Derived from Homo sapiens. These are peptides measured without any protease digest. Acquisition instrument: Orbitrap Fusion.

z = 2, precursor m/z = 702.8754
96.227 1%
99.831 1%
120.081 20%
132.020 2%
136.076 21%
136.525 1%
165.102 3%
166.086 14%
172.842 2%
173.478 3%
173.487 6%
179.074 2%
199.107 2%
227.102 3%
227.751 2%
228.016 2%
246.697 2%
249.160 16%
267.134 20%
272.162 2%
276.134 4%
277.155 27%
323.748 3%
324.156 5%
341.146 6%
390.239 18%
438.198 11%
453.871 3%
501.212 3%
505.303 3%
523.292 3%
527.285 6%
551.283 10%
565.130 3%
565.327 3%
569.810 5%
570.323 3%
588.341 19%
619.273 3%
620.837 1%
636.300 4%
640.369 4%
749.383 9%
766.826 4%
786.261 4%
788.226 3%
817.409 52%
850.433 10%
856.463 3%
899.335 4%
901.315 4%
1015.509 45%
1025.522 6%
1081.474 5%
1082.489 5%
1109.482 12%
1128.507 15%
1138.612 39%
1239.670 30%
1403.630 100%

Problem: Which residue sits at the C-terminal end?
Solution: Phenylalanine [F].

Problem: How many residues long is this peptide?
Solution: 12 residues.

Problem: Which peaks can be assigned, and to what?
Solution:
166.086: y1 +F
267.134: y2 +T
817.409: y7
1015.509: y9 +PT
277.155: b2 +YL
390.239: b3 +I
588.341: b5 +PT
1025.522: b9
1138.612: b10 +I
1239.670: b11 +T
570.323: b5-H2O
249.160: a2
199.107: int(PT)
227.102: int(PE)
324.156: int(PPE)
341.146: int(PEN)
438.198: int(PPEN)
551.283: int(PPENI)
636.300: int(PTPPEN)
120.081: immonium F
136.076: immonium Y

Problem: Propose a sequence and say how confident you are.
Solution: YLIPTPPENITF
Confidence: 99%

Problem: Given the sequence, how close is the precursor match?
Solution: The calculated m/z comes out at 702.8741, for an error of +1.8 ppm.

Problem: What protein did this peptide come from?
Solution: E3 ubiquitin-protein ligase TRIP12 (TRIP12, Q14669), residues 1453 to 1464.

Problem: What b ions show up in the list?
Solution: b2, b3, b5, b9, b10 and b11.